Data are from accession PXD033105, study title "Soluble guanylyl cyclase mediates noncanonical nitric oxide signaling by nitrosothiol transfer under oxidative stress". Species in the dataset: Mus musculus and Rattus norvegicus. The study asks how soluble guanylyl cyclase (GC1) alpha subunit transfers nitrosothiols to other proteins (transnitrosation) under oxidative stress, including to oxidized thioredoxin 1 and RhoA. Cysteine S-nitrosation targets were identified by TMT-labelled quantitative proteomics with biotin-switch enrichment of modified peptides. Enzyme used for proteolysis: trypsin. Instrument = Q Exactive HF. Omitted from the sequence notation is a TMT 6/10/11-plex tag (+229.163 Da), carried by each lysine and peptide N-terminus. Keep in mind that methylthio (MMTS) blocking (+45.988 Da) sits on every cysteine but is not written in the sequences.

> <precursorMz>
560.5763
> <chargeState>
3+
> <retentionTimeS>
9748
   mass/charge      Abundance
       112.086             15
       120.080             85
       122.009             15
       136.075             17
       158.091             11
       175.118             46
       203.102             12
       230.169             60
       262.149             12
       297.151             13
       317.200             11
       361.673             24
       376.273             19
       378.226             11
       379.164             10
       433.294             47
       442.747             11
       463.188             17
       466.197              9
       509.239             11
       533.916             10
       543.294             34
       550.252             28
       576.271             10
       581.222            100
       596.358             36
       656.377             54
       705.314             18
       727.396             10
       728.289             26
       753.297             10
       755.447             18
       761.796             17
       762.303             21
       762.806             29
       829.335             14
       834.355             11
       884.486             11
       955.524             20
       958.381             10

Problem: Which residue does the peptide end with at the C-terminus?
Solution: Arginine, symbol R.

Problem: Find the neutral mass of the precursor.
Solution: It comes to 1678.707 Da, via (m/z − 1.00728) × 3.

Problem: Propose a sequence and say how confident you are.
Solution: CSDFTEEICRR
Match confidence: 0.99

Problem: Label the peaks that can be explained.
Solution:
112.086 → R-NH3 immonium
120.080 → F immonium
158.091 → y(1)-NH3
175.118 → y(1)
230.169 → intact tag
297.151 → y(4)(2+)
361.673 → y(5)(2+)
379.164 → b(1)
463.188 → y(3)-NH3
466.197 → b(2)
550.252 → y(8)(2+)
576.271 → y(4)-NH3
581.222 → b(3)
705.314 → y(5)-NH3
728.289 → b(4)
753.297 → b(10)(2+)
829.335 → b(5)
834.355 → y(6)-NH3
958.381 → b(6)
Probable second peptide in the scan: SPELVEAMYGK (3+), giving y(1) 376.273, y(2) 433.294, b(3) 543.294, y(3) 596.358, b(4) 656.377, y(4) 727.396, b(5) 755.447, b(6) 884.486, b(7) 955.524